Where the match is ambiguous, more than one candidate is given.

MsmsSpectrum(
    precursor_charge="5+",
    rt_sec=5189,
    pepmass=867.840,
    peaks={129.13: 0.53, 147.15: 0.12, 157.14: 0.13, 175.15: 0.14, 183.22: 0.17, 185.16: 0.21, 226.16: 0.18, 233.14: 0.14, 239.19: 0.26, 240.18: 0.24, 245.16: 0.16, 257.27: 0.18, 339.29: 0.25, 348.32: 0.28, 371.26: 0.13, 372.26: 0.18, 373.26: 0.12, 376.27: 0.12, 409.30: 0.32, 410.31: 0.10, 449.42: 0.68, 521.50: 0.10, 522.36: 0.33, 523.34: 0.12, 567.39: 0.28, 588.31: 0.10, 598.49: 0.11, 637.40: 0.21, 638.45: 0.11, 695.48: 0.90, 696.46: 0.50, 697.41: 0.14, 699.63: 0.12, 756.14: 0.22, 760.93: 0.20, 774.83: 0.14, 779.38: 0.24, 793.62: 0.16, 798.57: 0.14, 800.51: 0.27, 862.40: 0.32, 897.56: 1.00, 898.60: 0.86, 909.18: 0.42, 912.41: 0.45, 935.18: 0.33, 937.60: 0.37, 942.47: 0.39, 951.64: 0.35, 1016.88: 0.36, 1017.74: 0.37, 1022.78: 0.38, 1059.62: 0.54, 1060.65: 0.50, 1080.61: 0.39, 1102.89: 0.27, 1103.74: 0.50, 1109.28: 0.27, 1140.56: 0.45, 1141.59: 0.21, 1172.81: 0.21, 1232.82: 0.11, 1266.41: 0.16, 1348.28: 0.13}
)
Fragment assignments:
175.15  y1
409.30  y3
522.36  y4
637.40  y5
800.51  y6
897.56  y7
449.42  y7++
1172.81  y20++
942.47  y24+++
1022.78  y26+++
257.27  b2
129.13  b2++
1059.62  b9
699.63  b12++
756.14  b13++
1103.74  b19++
1109.28  b29+++
239.19  b2-H2O
410.31  y3 13C
523.34  y4 13C
638.45  y5 13C
Peptide call: KQPFEDVTNPLQIMYSVSQGHRPVINEESLPYDIPHR via the M+1 peak, probability 85%
Modifications: none | Share of listed intensity explained: 37% | Backbone bonds with an ion: 14 of 36 | Species: Homo sapiens | Measured neutral mass: 4334.164 Da (M+1 peak)

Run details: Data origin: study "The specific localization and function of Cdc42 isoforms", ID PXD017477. Species sampled: Homo sapiens. Experimental condition: strain: HEK; material: cell lysate; extract: GFP-Trap immunoprecipitation, on-bead trypsin/LysC digest; time: 2 days after transfection. Proteolysis was carried out with trypsin. MS/MS on Orbitrap Fusion, fragmentation by HCD. MS2 resolution: low (0.5 m/z tolerance).